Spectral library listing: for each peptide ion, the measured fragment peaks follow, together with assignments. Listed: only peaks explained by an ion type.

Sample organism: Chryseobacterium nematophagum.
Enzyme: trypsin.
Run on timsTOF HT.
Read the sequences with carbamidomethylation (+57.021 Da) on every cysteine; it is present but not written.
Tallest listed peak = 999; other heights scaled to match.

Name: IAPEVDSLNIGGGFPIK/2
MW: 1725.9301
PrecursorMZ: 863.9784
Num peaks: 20
326.171 36 int PEV
357.250 37 y3
441.198 78 int PEVD
561.340 15 y5
618.355 27 y6
675.384 146 y7
788.467 67 y8
807.433 55 y16^2
825.431 15 b8
902.510 150 y9
939.496 13 b9
1015.598 56 y10
1052.552 14 b10
1102.626 75 y11
1217.650 110 y12
1316.731 56 y13
1445.759 26 y14
1524.833 17 y15-18
1525.807 77 y15-17
1542.823 999 y15
Conf.: almost certain, 99%

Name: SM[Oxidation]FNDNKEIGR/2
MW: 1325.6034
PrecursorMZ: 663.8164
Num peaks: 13
456.263 13 y4-18
474.274 22 y4
602.365 40 y5
611.221 12 b5
716.405 35 y6
831.437 37 y7
928.463 14 y8-17
945.474 84 y8
982.396 28 b8
1074.524 22 y9-18
1092.543 117 y9
1239.583 22 y10
1326.616 999 precursor
Conf.: almost certain, 99%

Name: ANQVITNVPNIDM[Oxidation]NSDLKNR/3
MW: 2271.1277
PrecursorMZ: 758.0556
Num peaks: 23
314.145 159 b3
396.189 60 b4-17
413.214 169 b4
428.251 70 int VITN
526.299 79 b5
530.342 38 y4
752.041 58 precursor-18^3
846.448 48 y7
1108.507 43 y9
1221.598 48 y10
1368.690 175 y12-64
1415.665 90 y12-17
1432.687 999 y12
1531.757 179 y13
1645.796 192 y14
1728.821 53 y15-18
1746.848 575 y15
1795.937 40 y16-64
1842.895 40 y16-17
1859.931 572 y16
1958.998 244 y17
2069.040 181 y18-18
2087.048 84 y18
Conf.: almost certain, 99%

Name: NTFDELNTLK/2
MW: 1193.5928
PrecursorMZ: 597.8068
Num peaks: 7
472.202 80 int DELN
475.294 181 y4
588.371 164 y5
717.419 223 y6
720.319 95 b6
832.439 956 y7
979.512 999 y8
Conf.: almost certain, 99%